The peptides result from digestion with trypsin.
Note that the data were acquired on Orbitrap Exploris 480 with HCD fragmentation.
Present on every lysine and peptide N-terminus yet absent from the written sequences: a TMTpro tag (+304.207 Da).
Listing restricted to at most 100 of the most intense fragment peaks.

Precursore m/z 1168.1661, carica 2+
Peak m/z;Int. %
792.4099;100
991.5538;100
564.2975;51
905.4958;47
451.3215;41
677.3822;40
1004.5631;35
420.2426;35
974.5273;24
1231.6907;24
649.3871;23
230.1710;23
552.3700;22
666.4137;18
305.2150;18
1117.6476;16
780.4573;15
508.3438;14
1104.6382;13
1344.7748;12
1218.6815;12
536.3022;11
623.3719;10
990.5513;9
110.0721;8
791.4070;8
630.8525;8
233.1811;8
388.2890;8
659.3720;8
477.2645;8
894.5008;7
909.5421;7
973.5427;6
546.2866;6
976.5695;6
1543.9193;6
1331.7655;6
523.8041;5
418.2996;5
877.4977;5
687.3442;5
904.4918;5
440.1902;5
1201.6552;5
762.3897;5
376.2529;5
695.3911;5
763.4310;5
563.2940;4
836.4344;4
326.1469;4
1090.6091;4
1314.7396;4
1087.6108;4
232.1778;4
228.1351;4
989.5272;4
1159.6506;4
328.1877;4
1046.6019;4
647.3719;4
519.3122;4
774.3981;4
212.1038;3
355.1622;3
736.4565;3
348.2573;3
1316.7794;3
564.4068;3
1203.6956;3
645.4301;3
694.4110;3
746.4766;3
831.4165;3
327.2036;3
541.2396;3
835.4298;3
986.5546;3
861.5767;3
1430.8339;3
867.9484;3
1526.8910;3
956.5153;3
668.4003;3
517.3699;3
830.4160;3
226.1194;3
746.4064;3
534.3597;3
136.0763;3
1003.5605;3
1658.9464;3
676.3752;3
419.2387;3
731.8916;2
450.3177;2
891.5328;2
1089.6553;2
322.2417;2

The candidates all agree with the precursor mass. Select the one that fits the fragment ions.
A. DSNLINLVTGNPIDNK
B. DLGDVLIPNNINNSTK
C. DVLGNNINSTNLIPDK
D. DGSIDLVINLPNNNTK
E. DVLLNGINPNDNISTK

D fits best. b and y ions matched to peaks: 4 for A, 3 for B, 4 for C, 22 for D and 4 for E.

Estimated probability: 99%
Fragment annotation: PN internal (212.1038) | IN internal (228.1351) | whole tag (305.2150) | PNN internal (326.1469) | VIN internal (327.2036) | DLV internal (328.1877) | b1 (420.2426) | PNNN internal (440.1902) | y1 (451.3215) | b2 (477.2645) | y2-H2O (534.3597) | a3 (536.3022) | PNNNT internal (541.2396) | b3-H2O (546.2866) | y2 (552.3700) | b3 (564.2975) | y3-NH3 (649.3871) | b4-H2O (659.3720) | y3 (666.4137) | b4 (677.3822) | y4-NH3 (763.4310) | b5-H2O (774.3981) | y4 (780.4573) | b5 (792.4099) | a6 (877.4977) | y5 (894.5008) | b6 (905.4958) | y6-H2O (973.5427) | y6-NH3 (974.5273) | a7 (976.5695) | b7-H2O (986.5546) | y6 (991.5538) | b7 (1004.5631) | y7-NH3 (1087.6108) | a8 (1089.6553) | y7 (1104.6382) | b8 (1117.6476) | prec-NH3 2+ (1159.6506) | y8-NH3 (1201.6552) | a9 (1203.6956) | y8 (1218.6815) | b9 (1231.6907) | y9-NH3 (1314.7396) | a10 (1316.7794) | y9 (1331.7655) | b10 (1344.7748) | y10 (1430.8339) | y11-NH3 (1526.8910) | y11 (1543.9193) | y12 (1658.9464)